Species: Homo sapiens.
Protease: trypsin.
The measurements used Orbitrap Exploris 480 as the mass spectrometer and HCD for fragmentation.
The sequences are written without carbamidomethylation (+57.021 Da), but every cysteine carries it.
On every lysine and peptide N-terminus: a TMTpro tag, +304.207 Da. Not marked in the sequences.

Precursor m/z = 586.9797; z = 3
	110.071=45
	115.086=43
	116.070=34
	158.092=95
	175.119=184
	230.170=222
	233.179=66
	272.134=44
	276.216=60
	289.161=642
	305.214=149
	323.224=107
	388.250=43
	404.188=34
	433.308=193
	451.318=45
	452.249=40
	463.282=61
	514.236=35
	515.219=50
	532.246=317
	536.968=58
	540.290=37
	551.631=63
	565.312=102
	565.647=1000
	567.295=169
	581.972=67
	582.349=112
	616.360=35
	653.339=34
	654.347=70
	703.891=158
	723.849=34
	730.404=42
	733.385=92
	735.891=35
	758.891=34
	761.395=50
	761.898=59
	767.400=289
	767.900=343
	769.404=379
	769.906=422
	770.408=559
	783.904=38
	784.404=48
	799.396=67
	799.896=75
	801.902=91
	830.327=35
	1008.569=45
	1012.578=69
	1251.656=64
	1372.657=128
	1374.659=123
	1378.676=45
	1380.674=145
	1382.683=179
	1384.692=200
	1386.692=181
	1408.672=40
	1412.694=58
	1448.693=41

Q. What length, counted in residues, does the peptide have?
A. Number of residues: 10.

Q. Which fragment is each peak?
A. y1 175.119, y3 289.161, y4 404.188, y5 532.246, y7 2+ 540.290, y9 2+ 654.347, b1 452.249, b7 2+ 735.891, y1-NH3 158.092, y3-NH3 272.134, y5-H2O 514.236, y5-NH3 515.219, b3-CH4SO 616.360, b9-H2O 2+ 783.904, b9-NH3 2+ 784.404, prec-CH4SO 3+ 565.647, cleaved tag 305.214

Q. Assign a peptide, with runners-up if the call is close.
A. M(+15.99)VEKDQDGGR [near certain]

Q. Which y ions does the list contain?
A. y1, y3, y4, y5, y7 and y9.

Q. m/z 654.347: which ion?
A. m/z 654.347 is due to y9 2+, that is, the last 9 residues (VEKDQDGGR), charge 2+.

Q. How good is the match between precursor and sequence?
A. The calculated value is m/z 586.9815, and the resulting error is -3.1 ppm.

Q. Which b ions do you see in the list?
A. b1 and b7.